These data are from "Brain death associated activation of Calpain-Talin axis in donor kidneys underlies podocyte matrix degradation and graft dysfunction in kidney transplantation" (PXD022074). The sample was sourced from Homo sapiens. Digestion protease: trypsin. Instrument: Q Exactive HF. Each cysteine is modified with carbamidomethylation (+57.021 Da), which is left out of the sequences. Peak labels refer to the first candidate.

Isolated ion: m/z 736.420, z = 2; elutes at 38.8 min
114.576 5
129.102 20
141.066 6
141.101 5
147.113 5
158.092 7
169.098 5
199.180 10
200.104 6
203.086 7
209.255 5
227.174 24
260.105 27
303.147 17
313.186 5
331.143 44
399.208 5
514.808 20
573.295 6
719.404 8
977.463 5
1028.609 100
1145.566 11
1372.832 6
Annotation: 129.102 is y1-18, 147.113 is y1, 200.104 is int. AGA, 203.086 is b2, 260.105 is b3, 303.147 is a4, 313.186 is int. AGAI, 331.143 is b4, 514.808 is y10(2+), 719.404 is y7, 1028.609 is y10
Proposed peptides: {"MAGAIPLVTAGSQKK": "90%"}
Chemical formula: C64H114N18O19S
Monoisotopic mass: 1470.8228 Da
Matched intensity: 72%
Protein: Quinone oxidoreductase PIG3 (TP53I3, Q53FA7)
Organism: Homo sapiens
Order not fixed by the main ion series: M1-A2, P6-V8, T9-K14